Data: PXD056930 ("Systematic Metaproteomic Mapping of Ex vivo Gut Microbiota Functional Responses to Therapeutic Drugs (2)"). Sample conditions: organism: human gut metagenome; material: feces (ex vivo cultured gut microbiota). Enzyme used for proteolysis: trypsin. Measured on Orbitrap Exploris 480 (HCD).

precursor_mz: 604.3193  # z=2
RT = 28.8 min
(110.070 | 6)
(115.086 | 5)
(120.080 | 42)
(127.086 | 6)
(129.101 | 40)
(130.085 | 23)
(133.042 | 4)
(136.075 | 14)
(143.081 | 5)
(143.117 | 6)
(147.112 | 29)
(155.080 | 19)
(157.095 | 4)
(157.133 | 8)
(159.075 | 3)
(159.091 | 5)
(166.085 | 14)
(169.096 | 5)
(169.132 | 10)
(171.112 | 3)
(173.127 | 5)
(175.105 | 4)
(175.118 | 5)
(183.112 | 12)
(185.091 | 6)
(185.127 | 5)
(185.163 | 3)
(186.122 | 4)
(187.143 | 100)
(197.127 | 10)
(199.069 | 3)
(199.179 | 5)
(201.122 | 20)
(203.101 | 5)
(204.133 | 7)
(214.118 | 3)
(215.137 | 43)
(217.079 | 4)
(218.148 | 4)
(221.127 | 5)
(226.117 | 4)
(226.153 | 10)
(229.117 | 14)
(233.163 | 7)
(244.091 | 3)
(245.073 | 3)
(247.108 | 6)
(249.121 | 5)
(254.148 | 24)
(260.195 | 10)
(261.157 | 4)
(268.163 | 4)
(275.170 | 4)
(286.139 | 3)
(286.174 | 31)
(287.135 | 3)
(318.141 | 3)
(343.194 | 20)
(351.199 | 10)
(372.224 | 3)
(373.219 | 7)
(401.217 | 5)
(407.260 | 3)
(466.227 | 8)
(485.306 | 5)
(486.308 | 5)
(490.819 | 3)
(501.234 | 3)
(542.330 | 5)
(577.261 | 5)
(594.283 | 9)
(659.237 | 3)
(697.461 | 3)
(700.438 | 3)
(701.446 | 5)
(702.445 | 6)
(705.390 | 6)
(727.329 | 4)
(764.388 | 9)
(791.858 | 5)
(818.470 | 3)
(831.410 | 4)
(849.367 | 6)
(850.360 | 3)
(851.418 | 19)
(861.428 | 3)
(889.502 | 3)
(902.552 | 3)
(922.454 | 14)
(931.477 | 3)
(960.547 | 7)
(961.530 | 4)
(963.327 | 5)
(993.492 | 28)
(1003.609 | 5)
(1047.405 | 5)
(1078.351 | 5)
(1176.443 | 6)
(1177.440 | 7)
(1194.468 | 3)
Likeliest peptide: TLAASGIQDFGK - 99%
Mass error: -0.3 ppm; Intensity explained: 55%; Bond coverage: 9 of 11; Neutral mass: 1206.624 Da
Fragment assignments: 187.14: a2, 215.14: b2, 120.08: imm(F), 129.10: y1-H2O, 286.17: b3, 147.11: y1, 993.49: y10, 130.09: y1-NH3, 343.19: internal-LAAS, 851.42: y8, 922.45: y9, 197.13: b2-H2O, 351.20: y3, 594.28: y5, 764.39: y7, 466.23: y4, 157.13: internal-LA-CO, 204.13: y2, 143.12: internal-GI-CO, 185.13: internal-LA, 577.26: y5-NH3, 115.09: internal-AA-CO, 143.08: internal-AA, 268.16: b3-H2O, 186.12: y2-H2O, 171.11: internal-GI, 244.09: internal-QD, 159.08: internal-AS, 287.14: internal-AASG